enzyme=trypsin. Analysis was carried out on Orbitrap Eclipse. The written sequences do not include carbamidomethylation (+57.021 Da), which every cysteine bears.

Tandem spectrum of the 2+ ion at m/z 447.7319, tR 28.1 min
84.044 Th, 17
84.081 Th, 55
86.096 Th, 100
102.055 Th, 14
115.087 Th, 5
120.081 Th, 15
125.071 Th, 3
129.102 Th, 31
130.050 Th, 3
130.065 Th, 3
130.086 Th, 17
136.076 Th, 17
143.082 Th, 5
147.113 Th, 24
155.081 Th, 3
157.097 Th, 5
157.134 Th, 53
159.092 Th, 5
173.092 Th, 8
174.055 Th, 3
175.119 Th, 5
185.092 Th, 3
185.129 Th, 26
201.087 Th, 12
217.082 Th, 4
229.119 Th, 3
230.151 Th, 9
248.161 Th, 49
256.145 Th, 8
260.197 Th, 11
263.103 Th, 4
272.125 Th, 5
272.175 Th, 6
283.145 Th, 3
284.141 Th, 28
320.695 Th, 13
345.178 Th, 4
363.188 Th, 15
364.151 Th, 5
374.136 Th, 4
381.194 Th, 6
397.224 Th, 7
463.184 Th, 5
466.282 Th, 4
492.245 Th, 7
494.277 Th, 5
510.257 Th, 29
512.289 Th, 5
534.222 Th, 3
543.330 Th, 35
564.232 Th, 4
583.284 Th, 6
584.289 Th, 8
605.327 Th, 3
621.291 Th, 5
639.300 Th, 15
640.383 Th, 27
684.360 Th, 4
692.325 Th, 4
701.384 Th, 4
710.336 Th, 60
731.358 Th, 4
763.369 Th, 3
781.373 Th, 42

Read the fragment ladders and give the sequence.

A precursor at m/z 447.7319 with charge 2+ means a neutral mass of 893.449 Da.

The y-ion series, read from the C-terminus, with a start of 19.018 (water plus a proton):
y1 147.113: +128.095 = K
y2 248.161: +101.048 = T
y3 363.188: +115.027 = D
y4 510.257: +147.069 = F
y5 639.300: +129.043 = E
y6 710.336: +71.036 = A
y7 781.373: +71.037 = A
Final y -> MH+: 113.08 = L/I

Match: LAAEFDTK, calculated mass 893.449 Da. Caveat: nothing in these steps tells L from I.

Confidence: 0.99
Labelled peaks:
E-H2O immonium 84.044
K-NH3 immonium 84.081
L/I immonium 86.096
E immonium 102.055
internal-AA-CO 115.087
F immonium 120.081
y1-H2O 129.102
y1-NH3 130.086
internal-AA 143.082
y1 147.113
a2 157.134
internal-AE-CO 173.092
b2 185.129
internal-AE 201.087
internal-DT 217.082
y2-H2O 230.151
y2 248.161
internal-FD 263.103
internal-AAE 272.125
y3-H2O 345.178
y3 363.188
internal-FDT 364.151
internal-AEFD 463.184
y4-H2O 492.245
y4 510.257
y5-H2O 621.291
y5 639.300
y6-H2O 692.325
y6 710.336
y7-H2O 763.369
y7 781.373